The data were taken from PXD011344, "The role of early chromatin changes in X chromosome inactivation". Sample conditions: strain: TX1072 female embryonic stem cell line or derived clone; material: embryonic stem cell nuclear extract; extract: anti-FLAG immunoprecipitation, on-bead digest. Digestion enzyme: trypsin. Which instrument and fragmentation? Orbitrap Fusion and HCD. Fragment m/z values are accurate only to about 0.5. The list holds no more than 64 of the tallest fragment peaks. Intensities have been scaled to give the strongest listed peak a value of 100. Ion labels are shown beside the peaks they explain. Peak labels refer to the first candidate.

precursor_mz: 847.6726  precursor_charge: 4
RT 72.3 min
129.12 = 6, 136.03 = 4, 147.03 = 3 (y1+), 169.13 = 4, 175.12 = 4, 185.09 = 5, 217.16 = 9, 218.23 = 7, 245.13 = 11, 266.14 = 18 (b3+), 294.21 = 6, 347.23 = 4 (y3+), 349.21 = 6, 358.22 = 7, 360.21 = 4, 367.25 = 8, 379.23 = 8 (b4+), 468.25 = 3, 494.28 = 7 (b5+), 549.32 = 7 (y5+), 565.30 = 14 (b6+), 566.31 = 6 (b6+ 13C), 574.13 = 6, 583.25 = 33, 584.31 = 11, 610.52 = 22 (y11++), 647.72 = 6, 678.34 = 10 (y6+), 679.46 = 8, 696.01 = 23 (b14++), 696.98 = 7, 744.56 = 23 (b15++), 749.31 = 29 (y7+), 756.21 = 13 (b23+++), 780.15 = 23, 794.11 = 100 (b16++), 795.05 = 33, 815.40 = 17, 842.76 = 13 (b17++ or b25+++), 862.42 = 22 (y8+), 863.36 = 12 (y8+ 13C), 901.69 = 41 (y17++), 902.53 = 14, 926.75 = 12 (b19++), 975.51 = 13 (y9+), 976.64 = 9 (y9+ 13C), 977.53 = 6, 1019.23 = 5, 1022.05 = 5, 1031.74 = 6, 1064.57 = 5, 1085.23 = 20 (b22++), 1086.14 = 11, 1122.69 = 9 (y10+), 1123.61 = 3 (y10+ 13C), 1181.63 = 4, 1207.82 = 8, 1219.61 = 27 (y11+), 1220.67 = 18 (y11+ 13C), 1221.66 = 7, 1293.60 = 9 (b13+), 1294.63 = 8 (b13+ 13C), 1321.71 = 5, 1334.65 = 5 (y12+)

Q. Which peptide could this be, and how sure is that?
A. AGHLDAEASGLRDPPVPPATTDPFLLAESDEAK
Confidence: secure, 99%

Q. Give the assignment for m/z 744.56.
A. m/z 744.56, ion b15++, the first 15 residues (AGHLDAEASGLRDPP), charge 2+.

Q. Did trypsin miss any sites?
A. The count is 1, after R12.

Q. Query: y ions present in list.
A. y1, y3, y5, y6, y7, y8, y9, y10, y11, y12 and y17.